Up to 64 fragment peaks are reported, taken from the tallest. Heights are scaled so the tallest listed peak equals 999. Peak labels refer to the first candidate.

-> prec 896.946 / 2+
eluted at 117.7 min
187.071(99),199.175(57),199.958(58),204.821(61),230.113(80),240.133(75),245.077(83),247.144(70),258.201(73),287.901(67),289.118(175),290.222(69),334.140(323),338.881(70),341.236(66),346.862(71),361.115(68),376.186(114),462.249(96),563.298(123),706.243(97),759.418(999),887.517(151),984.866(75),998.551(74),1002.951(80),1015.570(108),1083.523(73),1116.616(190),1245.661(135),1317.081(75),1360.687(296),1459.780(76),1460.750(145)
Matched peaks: 462.25 y4, 563.30 y5, 759.42 y7, 887.52 y8, 1015.57 y9, 1116.62 y10, 1245.66 y11, 1360.69 y12, 187.07 b2, 334.14 b3, 998.55 y9-NH3, 230.11 int. TQ, 245.08 int. DE, 247.14 int. FV
Sequence: DAFVDETQKPVTGMVR
Conf.: very strong
Mods: none | Formula: C77H125N21O26S | Calculated monoisotopic mass: 1791.8825 Da | Bonds covered: 10 of 15 | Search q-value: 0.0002 | Protein's organism: Chlorobaculum tepidum | Precursor neutral mass: 1791.877 Da | Termini: one end was not made by the enzyme

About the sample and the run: The sample analysed here came from Chlorobaculum tepidum TLS. Enzyme used for proteolysis: trypsin. The fragmentation method was HCD.